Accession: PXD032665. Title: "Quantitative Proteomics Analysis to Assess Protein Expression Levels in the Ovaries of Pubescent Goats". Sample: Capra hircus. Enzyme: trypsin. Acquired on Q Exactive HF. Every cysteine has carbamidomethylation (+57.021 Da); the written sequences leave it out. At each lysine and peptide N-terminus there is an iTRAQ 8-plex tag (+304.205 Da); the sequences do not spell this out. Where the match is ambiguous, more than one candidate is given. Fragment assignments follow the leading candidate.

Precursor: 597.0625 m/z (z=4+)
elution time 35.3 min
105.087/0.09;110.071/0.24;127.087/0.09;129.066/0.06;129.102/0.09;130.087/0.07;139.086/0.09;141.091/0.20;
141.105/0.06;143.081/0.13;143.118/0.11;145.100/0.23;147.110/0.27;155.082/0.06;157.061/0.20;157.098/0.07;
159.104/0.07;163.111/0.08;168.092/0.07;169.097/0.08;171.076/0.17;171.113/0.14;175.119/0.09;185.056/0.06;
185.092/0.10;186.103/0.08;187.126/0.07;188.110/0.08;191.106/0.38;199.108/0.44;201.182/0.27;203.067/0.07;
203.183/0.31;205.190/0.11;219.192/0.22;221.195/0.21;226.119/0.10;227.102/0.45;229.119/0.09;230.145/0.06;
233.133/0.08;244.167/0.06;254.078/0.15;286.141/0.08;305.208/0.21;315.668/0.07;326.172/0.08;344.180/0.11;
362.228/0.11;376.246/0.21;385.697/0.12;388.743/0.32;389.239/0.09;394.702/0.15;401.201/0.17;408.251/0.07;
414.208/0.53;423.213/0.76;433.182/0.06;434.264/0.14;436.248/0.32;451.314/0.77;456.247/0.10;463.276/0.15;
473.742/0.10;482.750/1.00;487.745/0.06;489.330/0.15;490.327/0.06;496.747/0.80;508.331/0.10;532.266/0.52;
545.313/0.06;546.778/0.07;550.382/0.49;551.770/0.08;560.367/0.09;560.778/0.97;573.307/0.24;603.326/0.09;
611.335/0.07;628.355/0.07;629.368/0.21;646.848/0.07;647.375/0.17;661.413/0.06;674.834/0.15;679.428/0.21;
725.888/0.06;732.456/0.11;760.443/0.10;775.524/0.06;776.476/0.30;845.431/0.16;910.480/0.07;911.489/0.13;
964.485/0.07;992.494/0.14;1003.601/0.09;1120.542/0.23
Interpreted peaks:
451.314 → y1
550.382 → y2
679.428 → y3
776.476 → y4
388.743 → y4^2+
436.248 → b1
573.307 → b2
315.668 → b3^2+
344.180 → b4^2+
394.702 → b5^2+
423.213 → b6^2+
992.494 → b7
496.747 → b7^2+
532.266 → b8^2+
1120.542 → b9
560.778 → b9^2+
674.834 → b11^2+
661.413 → y3-H2O
385.697 → b5-H2O^2+
414.208 → b6-H2O^2+
487.745 → b7-H2O^2+
551.770 → b9-H2O^2+
408.251 → a1
545.313 → a2
129.066 → int. AG
143.118 → int. GI-CO
157.098 → int. SP-CO
171.113 → int. GI
185.056 → int. DS-H2O
185.092 → int. SP
199.108 → int. PE-CO
203.067 → int. DS
227.102 → int. PE
229.119 → int. ID
326.172 → int. PEV
110.071 → immonium H
Peptide: MHGGTGFAGIDSSSPEVK, probability 0.99
Chemical formula: C89[13C]14H165N27[15N]2O33S; Monoisotopic mass: 2384.2256 Da; Precursor mass error: -2.0 ppm; Explained intensity: 52%; Backbone bonds with an ion: 14 of 17; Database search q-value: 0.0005; Neutral mass: 2384.221 Da; Residues whose order the peaks leave open: I10-D11